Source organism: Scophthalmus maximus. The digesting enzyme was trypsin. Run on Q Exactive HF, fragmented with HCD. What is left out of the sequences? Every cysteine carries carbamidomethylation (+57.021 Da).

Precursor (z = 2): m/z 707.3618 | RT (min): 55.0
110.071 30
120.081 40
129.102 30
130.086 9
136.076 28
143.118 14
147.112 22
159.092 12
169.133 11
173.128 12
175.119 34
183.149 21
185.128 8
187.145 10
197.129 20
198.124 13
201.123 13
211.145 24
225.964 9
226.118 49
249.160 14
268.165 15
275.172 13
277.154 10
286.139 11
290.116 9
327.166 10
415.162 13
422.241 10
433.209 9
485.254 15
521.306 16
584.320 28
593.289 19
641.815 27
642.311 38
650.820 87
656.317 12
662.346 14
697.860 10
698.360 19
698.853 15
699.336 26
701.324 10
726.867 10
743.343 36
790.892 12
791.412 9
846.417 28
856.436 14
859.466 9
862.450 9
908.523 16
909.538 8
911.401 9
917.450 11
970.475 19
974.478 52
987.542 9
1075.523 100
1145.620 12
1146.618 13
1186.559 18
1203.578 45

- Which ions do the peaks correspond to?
  m/z 175.119: y1 +R
m/z 485.254: y3 +YF
m/z 584.320: y4 +V
m/z 846.417: y6 +FD
m/z 917.450: y7 +A
m/z 974.478: y8 +G
m/z 1075.523: y9 +T
m/z 1203.578: y10 +Q
m/z 650.820: y11²⁺ +P
m/z 211.145: b2 +LP
m/z 1186.559: y10-NH3
m/z 593.289: y10-H2O²⁺
m/z 641.815: y11-H2O²⁺
m/z 642.311: y11-NH3²⁺
m/z 422.241: b4-H2O
m/z 183.149: a2
m/z 698.360: p-H2O²⁺
m/z 698.853: p-NH3²⁺
m/z 198.124: internal PQ-CO
m/z 226.118: internal PQ
m/z 327.166: internal PQT
m/z 433.209: internal AFDV
m/z 120.081: immonium F
m/z 136.076: immonium Y

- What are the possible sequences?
  LPQTGAFDVYFR - 0.99

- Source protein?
  Acid sphingomyelinase-like phosphodiesterase (F2P81_024521, A0A6A4RXV0), residues 390 to 401; the same sequence is also encoded elsewhere (other genes: 2).

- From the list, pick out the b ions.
  b2.

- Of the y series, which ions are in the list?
  y1, y3, y4, y6, y7, y8, y9, y10 and y11.

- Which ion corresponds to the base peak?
  m/z 1075.523 is identified as y9, representing the last 9 residues (TGAFDVYFR), charge 1+.